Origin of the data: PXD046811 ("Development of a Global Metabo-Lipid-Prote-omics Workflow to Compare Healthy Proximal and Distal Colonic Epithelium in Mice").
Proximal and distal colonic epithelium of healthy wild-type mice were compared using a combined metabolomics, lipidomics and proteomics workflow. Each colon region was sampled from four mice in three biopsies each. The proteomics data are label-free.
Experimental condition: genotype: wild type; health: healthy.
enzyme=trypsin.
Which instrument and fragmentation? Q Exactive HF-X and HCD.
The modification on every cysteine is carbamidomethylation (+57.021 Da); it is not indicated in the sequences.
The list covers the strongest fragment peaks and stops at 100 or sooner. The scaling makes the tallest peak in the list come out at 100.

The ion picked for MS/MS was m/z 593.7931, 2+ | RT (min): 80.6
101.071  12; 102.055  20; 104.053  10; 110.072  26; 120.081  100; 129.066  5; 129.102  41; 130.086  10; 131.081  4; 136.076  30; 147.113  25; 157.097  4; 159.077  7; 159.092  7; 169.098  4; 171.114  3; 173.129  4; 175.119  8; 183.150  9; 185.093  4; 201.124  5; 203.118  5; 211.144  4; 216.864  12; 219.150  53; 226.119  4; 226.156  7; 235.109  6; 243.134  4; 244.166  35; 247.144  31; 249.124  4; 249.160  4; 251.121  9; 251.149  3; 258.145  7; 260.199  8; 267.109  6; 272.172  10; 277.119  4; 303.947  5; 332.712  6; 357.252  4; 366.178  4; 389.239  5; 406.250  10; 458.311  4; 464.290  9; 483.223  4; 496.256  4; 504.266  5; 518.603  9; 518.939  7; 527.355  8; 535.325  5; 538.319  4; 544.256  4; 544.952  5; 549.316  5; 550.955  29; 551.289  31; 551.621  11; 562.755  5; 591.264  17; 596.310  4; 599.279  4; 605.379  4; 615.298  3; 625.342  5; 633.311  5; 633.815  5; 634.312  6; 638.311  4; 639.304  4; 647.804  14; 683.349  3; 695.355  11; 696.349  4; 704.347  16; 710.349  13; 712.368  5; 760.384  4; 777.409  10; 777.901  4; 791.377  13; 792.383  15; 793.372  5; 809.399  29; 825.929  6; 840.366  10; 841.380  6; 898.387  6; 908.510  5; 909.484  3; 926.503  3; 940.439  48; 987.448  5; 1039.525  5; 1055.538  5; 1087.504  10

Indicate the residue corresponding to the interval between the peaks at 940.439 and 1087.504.
For a gap of 147.065, the match is phenylalanine (F), with residue mass 147.068.

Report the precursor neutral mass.
It comes to 1185.572 Da, via (m/z − 1.00728) × 2.

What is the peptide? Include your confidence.
* VFMNCAGFLK (99%)

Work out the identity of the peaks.
y1 147.113
y2 260.199
y4 464.290
y5 535.325
y6 695.355
y7 809.399
y8 940.439
y9 1087.504
y9++ 544.256
b2 247.144
y1-H2O 129.102
y1-NH3 130.086
a2 219.150
M immonium 104.053
F immonium 120.081
Likely interfering peptide: KFGYVDFESAEDLEK/3 at m/z 592.95, with y3 389.239, b4 496.256, y4 504.266, y5 633.311, y6 704.347, b6 710.349, y7 791.377